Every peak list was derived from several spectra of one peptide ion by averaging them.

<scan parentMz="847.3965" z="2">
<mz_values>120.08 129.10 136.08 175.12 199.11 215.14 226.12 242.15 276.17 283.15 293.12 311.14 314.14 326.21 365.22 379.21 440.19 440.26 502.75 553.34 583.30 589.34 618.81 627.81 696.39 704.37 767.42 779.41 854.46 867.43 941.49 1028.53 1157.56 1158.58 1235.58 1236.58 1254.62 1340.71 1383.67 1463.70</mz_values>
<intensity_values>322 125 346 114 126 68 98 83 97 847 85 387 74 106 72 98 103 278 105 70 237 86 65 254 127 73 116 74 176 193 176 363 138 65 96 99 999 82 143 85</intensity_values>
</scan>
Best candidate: FYEPESSSALGFGFR [confident, 99%]
Formula: C79H108N18O24
Bond coverage: 11 of 14
Residues the ladder does not order: F1-Y2, G11-F12, G13-F14
Ions assigned:
- 120.08: immonium F
- 136.08: immonium Y
- 175.12: y1+
- 242.15: internal ALG
- 283.15: a2+
- 293.12: internal YE
- 311.14: b2+
- 314.14: internal PES
- 379.21: y3+
- 440.19: b3+
- 583.30: y5+
- 618.81: y12-H2O++
- 627.81: y12++
- 696.39: y6+
- 767.42: y7+
- 854.46: y8+
- 941.49: y9+
- 1028.53: y10+
- 1157.56: y11+
- 1158.58: y11+ M+1
- 1254.62: y12+
- 1383.67: y13+

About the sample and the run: This one is from Escherichia coli. The fragments were produced by HCD.